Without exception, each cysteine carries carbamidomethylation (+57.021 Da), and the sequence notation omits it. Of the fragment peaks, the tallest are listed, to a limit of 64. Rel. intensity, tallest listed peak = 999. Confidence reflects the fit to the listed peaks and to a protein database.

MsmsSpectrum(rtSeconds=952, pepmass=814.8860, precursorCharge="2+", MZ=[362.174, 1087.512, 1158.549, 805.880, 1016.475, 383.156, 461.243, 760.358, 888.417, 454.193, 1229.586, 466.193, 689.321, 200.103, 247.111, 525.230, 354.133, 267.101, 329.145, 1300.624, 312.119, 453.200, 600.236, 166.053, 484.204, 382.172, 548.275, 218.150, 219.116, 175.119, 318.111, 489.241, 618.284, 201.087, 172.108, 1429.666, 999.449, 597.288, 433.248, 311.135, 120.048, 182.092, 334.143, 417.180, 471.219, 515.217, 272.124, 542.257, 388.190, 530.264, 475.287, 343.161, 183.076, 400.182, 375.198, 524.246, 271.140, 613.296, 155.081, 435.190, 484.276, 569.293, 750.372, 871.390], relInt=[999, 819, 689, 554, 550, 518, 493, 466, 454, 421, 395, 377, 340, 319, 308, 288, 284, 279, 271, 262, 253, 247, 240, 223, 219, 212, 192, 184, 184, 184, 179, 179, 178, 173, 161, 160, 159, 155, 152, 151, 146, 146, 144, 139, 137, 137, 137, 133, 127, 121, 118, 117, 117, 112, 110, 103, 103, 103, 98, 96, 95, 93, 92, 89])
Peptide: QAEAAAAQQAAQ(deam)NAER [98%]
Chemical formula: C64H105N23O27
Precursor error: +1.5 ppm
Matched intensity: 61%
Cleavages seen: 13 of 15
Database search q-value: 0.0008
Order not fixed by the main ion series: Q1-A2, A14-E15
Peak identities: a2 at 172.108, y1 at 175.119, b2-H2O at 182.092, b2-NH3 at 183.076, b2 at 200.103, internal AE at 201.087, internal AAQ at 271.140, internal AEA at 272.124, b3-H2O at 311.135, b3-NH3 at 312.119, b3 at 329.145, internal AEAA at 343.161, y3 at 375.198, b4-H2O at 382.172, b4-NH3 at 383.156, b4 at 400.182, b5-NH3 at 454.193, b5 at 471.219, y4 at 489.241, b6-H2O at 524.246, b6-NH3 at 525.230, b6 at 542.257, b7 at 613.296, y5 at 618.284, y6 at 689.321, y7 at 760.358, precursor-H2O++ at 805.880, y8-NH3 at 871.390, y8 at 888.417, y9-NH3 at 999.449, y9 at 1016.475, y10 at 1087.512, y11 at 1158.549, y12 at 1229.586, y13 at 1300.624, y14 at 1429.666

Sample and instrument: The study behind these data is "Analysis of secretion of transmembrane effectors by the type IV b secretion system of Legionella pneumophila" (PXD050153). The material is from Legionella pneumophila. The sample was digested using trypsin. MS/MS on Q Exactive, fragmentation by HCD.